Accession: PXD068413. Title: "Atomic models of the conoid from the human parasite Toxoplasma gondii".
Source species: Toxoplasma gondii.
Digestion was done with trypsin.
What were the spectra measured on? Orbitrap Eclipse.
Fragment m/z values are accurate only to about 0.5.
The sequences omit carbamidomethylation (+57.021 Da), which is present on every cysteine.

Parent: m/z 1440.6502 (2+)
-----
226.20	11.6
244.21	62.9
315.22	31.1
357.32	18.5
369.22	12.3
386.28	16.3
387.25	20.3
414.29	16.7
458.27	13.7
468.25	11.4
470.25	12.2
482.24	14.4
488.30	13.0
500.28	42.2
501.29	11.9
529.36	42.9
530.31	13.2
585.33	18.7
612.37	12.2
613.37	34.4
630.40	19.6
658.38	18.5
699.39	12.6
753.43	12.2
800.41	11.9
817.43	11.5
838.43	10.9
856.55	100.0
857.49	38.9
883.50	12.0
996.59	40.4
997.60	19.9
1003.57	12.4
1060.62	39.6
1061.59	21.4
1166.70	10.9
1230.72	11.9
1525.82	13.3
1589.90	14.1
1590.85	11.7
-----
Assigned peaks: [(226.20, "y(2)-H2O"), (244.21, "y(2)"), (315.22, "b(4)"), (357.32, "y(3)"), (386.28, "a(5)"), (414.29, "b(5)"), (529.36, "y(5)"), (530.31, "y(5) iso1"), (612.37, "b(7)-H2O"), (630.40, "b(7)"), (658.38, "y(6)"), (699.39, "b(8)-H2O"), (800.41, "b(9)-H2O"), (838.43, "y(8)-H2O"), (856.55, "y(8)"), (857.49, "y(8) iso1"), (1003.57, "y(9)"), (1060.62, "y(10)"), (1061.59, "y(10) iso1"), (1230.72, "y(12)"), (1589.90, "y(15)"), (1590.85, "y(15) iso1")]
Interpretation: AAGDVDTSTTTTAVDEDAVGM[+15.9949]PTEGDIPK
Confidence: 90%
Modifications: oxidation on M21 | Protein match: Transmembrane protein (TGME49_258870, S8F787) | Protein's organism: Toxoplasma gondii | Residues the ladder does not order: A1-D4, D6-T7, S8-V14, D15-D17, A18-V19, P22-T23, G25-D26, P28-K29